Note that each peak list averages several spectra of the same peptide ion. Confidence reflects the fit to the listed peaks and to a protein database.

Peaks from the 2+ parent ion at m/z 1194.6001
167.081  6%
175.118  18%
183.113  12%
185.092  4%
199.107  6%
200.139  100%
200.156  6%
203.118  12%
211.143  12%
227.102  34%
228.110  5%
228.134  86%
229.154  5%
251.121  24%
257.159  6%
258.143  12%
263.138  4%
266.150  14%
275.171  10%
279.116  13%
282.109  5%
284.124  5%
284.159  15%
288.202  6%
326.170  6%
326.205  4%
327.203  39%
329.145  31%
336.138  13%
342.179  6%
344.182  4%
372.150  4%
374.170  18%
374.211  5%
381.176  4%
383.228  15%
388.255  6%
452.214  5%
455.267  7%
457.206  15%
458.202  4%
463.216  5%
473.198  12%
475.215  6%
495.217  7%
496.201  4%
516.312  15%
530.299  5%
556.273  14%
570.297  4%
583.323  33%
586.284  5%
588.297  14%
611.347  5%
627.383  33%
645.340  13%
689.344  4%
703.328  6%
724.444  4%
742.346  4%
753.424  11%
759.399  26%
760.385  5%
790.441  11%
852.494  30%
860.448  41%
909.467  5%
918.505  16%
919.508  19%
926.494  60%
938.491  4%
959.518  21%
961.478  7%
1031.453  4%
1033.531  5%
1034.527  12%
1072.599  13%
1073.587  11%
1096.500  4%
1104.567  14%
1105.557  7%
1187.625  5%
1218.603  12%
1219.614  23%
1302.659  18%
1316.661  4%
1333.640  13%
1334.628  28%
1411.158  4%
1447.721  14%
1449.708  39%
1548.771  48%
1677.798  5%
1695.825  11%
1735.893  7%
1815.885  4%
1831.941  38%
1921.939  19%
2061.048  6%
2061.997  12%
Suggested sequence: NIVNDPSVVF(deam)DDIVTNEQIQK
Posterior probability: 0.99
Alternatives: n/a
Calculated monoisotopic mass: 2387.1856 Da
Share of listed intensity explained: 37%
Protein's organism: Escherichia coli
Residues whose order the peaks leave open: N1-I2, N4-D5, P6-V9, N16-E17, Q20-K21
What each peak is: {"200.139": "a(2)", "228.134": "b(2)", "257.159": "y(2)-H2O", "258.143": "y(2)-NH3", "266.150": "int PSV-H2O", "275.171": "y(2)", "284.159": "int PSV", "327.203": "b(3)", "329.145": "int VND", "372.150": "int NEQ", "383.228": "int PSVV", "388.255": "y(3)", "473.198": "int TNEQ", "516.312": "y(4)", "556.273": "b(5)", "759.399": "y(6)", "860.448": "y(7)", "938.491": "b(9)", "959.518": "y(8)", "1072.599": "y(9)", "1073.587": "y(9) isotope", "1187.625": "y(10)", "1302.659": "y(11)", "1815.885": "y(16)-NH3", "2061.997": "y(18)"}

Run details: In terms of species, the sample is from Escherichia coli. Peptides were fragmented with HCD.